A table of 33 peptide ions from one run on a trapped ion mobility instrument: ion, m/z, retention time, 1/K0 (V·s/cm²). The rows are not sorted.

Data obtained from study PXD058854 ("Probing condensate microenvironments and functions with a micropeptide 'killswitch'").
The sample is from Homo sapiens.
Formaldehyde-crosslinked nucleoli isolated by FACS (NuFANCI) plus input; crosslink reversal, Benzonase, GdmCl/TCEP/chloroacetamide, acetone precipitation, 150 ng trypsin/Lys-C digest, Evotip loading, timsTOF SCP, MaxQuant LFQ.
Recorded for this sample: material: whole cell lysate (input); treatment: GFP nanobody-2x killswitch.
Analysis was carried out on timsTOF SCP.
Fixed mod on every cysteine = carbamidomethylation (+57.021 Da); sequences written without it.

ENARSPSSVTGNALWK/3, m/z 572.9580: 27.2 min, 1/K0 0.799
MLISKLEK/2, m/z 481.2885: 23.3 min, 1/K0 0.862
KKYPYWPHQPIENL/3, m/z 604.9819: 33.6 min, 1/K0 0.821
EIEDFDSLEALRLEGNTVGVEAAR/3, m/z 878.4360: 47.6 min, 1/K0 0.976
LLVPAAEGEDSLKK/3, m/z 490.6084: 28.1 min, 1/K0 0.829
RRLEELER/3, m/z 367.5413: 13.0 min, 1/K0 0.714
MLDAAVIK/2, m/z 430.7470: 28.6 min, 1/K0 0.793
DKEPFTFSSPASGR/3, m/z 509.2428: 29.2 min, 1/K0 0.821
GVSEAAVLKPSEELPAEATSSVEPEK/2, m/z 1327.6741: 36.9 min, 1/K0 1.397
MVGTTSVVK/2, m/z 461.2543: 18.5 min, 1/K0 0.804
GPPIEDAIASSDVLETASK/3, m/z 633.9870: 43.9 min, 1/K0 0.913
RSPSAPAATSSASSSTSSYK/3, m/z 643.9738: 13.3 min, 1/K0 0.956
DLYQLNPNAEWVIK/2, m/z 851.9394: 48.1 min, 1/K0 1.079
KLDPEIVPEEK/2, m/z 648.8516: 25.0 min, 1/K0 0.960
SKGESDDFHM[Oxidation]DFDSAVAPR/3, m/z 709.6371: 33.5 min, 1/K0 0.951
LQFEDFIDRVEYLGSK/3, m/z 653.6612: 54.4 min, 1/K0 0.830
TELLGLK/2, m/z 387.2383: 30.9 min, 1/K0 0.741
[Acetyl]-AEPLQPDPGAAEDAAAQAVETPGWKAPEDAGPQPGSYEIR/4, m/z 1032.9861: 47.5 min, 1/K0 1.152
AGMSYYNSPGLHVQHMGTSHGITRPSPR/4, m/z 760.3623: 25.5 min, 1/K0 0.972
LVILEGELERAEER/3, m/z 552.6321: 38.1 min, 1/K0 0.852
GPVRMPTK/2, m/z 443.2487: 14.3 min, 1/K0 0.778
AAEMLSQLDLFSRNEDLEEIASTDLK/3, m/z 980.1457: 56.3 min, 1/K0 1.093
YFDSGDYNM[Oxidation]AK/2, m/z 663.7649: 19.2 min, 1/K0 0.954
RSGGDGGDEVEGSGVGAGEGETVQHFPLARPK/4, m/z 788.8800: 28.5 min, 1/K0 1.029
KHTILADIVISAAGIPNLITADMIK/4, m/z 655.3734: 62.9 min, 1/K0 0.926
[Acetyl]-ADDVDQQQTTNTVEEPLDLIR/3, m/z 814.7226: 49.8 min, 1/K0 1.018
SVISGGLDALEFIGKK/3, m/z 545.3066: 48.6 min, 1/K0 0.810
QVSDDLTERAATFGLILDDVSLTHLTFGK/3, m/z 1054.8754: 62.0 min, 1/K0 1.263
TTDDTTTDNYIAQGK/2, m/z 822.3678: 18.2 min, 1/K0 1.039
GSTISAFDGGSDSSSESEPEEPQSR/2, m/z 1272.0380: 26.0 min, 1/K0 1.263
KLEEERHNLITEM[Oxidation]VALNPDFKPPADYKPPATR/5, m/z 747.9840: 43.0 min, 1/K0 0.983
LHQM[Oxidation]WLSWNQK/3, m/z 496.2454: 32.8 min, 1/K0 0.739
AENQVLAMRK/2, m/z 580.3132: 17.2 min, 1/K0 0.912